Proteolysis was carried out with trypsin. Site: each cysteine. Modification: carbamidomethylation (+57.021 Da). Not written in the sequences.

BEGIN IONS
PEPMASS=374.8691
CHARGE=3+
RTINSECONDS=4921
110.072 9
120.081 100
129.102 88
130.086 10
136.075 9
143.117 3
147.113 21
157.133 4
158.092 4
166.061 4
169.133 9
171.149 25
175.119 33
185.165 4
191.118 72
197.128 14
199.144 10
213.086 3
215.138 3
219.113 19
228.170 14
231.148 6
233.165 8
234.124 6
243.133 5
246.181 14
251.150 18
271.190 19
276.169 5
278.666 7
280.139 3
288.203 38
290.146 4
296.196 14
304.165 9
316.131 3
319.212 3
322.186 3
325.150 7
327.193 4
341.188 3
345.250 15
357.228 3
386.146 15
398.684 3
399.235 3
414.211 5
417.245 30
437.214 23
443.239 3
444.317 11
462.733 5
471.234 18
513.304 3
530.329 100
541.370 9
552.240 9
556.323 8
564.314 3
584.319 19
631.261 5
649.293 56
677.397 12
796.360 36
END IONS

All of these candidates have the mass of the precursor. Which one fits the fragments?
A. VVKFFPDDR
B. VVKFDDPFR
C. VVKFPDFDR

Answer: C

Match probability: 0.99
Interpreted peaks: {"imm. F": 120.081, "y(5)": 649.293, "y(6)": 796.360, "y(1)": 175.119, "a(2)": 171.149, "y(3)": 437.214, "y(3)^2": 219.113, "b(2)": 199.144, "y(4)": 552.240, "y(5)^2": 325.150, "y(7)^2": 462.733, "y(1)-17": 158.092, "y(2)": 290.146, "y(6)^2": 398.684}
Probable second peptide in the scan: LHYGLPVVVK, 3+, precursor 375.57. Ions: y(1) 147.113, y(2) 246.181, b(2) 251.150, y(3) 345.250, b(3) 414.211, y(4) 444.317, b(4) 471.234, y(5) 541.370, b(5) 584.319